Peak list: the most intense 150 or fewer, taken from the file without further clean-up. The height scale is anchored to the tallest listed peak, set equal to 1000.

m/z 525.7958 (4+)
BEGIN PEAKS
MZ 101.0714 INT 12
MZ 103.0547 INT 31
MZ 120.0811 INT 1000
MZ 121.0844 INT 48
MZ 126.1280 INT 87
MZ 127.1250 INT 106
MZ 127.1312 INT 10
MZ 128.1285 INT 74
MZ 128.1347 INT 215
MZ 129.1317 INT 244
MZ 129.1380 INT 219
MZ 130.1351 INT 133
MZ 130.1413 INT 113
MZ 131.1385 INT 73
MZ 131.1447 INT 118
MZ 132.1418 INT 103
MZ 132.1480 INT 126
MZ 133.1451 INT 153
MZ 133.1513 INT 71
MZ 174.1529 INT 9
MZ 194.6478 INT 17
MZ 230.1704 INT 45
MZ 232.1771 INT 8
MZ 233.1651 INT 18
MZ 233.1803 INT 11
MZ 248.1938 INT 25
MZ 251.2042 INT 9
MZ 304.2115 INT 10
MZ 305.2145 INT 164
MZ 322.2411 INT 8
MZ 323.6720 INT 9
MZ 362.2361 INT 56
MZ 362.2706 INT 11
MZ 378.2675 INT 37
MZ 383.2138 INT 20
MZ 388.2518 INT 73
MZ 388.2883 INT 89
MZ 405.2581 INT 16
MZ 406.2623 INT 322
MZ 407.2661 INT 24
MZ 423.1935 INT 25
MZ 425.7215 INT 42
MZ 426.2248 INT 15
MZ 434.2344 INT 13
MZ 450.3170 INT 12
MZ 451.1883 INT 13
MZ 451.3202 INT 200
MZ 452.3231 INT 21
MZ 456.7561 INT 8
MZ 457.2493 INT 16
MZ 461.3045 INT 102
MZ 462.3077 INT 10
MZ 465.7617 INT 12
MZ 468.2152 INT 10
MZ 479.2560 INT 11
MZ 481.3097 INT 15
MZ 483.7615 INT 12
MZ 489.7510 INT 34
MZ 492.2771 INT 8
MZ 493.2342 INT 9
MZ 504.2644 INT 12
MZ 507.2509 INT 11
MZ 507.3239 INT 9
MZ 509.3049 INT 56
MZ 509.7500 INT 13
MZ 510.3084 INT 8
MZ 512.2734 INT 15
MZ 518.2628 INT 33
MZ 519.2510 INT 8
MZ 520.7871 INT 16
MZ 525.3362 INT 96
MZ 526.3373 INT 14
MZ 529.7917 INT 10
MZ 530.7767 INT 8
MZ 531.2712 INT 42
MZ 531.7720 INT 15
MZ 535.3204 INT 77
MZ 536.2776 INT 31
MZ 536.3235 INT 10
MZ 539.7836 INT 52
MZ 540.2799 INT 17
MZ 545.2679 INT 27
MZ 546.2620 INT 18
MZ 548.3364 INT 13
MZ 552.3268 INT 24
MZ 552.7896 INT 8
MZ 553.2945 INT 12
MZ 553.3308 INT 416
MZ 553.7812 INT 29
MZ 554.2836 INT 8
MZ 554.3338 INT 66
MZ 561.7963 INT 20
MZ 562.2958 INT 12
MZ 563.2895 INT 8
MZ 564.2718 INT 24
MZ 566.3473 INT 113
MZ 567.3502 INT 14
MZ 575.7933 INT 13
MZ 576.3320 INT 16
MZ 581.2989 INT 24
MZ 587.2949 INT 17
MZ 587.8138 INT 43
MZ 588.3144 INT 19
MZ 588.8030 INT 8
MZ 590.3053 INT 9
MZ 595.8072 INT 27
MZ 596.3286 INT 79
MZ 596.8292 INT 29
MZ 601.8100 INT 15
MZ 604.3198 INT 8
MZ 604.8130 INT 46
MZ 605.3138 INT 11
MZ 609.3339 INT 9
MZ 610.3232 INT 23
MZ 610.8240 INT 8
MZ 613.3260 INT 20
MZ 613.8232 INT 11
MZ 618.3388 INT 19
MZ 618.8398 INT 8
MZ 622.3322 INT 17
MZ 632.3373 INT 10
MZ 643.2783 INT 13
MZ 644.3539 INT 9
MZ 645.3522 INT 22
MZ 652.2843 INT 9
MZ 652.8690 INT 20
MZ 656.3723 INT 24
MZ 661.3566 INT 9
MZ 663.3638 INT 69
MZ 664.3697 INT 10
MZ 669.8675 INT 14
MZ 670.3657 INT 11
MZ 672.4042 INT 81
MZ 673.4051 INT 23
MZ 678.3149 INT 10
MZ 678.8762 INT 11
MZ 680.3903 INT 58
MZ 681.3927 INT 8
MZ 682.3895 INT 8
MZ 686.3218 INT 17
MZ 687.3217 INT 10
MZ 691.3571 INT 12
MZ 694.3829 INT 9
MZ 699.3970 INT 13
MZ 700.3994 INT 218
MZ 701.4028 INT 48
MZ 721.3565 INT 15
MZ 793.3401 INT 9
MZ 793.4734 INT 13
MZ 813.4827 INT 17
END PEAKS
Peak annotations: -
Proposed peptide: no reliable match

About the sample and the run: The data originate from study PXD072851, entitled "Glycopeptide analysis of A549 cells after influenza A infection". Digestion enzyme: trypsin. Fragmentation by HCD.